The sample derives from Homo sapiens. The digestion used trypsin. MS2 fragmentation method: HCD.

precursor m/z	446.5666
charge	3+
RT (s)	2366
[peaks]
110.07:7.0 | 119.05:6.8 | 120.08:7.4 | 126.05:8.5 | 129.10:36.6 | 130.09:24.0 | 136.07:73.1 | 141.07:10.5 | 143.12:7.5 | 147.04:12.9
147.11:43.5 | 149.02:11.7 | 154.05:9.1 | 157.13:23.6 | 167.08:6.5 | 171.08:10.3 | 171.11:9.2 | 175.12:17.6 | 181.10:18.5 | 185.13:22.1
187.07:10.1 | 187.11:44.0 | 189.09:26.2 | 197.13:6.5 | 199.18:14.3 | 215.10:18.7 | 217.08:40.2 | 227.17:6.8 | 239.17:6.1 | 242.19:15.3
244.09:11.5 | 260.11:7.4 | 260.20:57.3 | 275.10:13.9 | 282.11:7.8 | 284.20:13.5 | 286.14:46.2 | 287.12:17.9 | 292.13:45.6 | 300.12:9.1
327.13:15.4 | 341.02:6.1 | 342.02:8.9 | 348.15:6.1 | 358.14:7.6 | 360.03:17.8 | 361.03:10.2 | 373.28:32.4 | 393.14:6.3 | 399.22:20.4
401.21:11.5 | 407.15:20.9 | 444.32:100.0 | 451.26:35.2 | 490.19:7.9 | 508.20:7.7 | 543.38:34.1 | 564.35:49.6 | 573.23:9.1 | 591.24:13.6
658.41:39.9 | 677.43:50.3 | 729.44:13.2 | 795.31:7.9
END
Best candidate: YQDTTADVALLK
Probability correct: 99%
Mass error: -7.1 ppm; Bonds covered: 10 of 11; Species: Homo sapiens; Residues the ladder does not order: Y1-Q2
Assignments: 129.10: y1-H2O; 130.09: y1-NH3; 136.07: imm Y; 143.12: internal VA-CO; 147.11: y1; 157.13: internal AL-CO; 171.11: internal VA; 185.13: internal AL; 187.07: internal AD; 187.11: internal DV-CO; 189.09: internal DT-CO; 199.18: internal LL-CO; 215.10: internal DV; 217.08: internal DT; 227.17: internal LL; 242.19: y2-H2O; 244.09: internal QD; 260.20: y2; 275.10: b2-NH3; 284.20: internal VAL; 286.14: internal ADV; 292.13: b2; 373.28: y3; 399.22: internal DVAL; 407.15: b3; 444.32: y4; 490.19: b4-H2O; 508.20: b4; 543.38: y5; 591.24: b5-H2O; 658.41: y6; 729.44: y7; 795.31: b7